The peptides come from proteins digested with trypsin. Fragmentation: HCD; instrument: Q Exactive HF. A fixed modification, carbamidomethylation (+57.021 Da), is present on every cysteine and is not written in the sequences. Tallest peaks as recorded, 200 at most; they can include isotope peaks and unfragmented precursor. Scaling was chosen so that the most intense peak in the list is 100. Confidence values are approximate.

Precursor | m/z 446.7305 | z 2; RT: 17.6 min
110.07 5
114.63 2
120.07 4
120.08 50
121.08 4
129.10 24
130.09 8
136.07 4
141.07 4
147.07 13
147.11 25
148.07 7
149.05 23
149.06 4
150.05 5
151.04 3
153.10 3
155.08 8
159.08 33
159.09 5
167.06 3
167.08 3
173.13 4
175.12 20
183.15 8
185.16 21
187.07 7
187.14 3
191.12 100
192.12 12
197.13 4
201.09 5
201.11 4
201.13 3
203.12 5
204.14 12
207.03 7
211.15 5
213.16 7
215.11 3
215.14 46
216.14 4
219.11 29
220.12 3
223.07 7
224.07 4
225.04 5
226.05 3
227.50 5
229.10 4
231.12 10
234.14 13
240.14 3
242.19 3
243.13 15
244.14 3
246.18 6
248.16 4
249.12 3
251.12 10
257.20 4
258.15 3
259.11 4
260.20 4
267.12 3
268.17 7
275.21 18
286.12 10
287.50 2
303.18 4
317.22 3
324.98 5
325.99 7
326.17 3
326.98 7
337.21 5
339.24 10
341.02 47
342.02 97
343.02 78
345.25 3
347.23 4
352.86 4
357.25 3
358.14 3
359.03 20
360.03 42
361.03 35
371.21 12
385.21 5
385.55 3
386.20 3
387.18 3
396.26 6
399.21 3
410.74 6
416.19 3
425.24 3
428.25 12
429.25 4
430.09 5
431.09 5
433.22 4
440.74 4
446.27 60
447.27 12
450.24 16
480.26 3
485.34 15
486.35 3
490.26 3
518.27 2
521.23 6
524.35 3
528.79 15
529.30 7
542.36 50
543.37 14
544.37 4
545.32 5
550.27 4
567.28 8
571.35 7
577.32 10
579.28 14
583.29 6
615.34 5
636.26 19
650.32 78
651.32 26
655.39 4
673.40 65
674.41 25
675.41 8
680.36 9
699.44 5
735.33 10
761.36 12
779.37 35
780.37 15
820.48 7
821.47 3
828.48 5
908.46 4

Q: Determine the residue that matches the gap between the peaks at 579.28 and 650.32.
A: The residue matching the gap of 71.04 is alanine (A), residue mass 71.04.

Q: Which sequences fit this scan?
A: LEAEFQR (firm)

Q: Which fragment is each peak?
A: immonium F at 120.08 | immonium F+i at 121.08 | y1 at 175.12 | a2 at 215.14 | a2+i at 216.14 | b2 at 243.13 | b2+i at 244.14 | y2 at 303.18 | y3-NH3 at 433.22 | y3 at 450.24 | y4 at 579.28 | y5 at 650.32 | y5+i at 651.32 | y6-H2O at 761.36 | y6 at 779.37 | y6+i at 780.37
Looks chimeric with: DAPPMEKPEVVK [z=3] - y1 at 147.11 | b2 at 187.07 | y3 at 345.25 | y5 at 571.35 | y6 at 699.44 | y7 at 828.48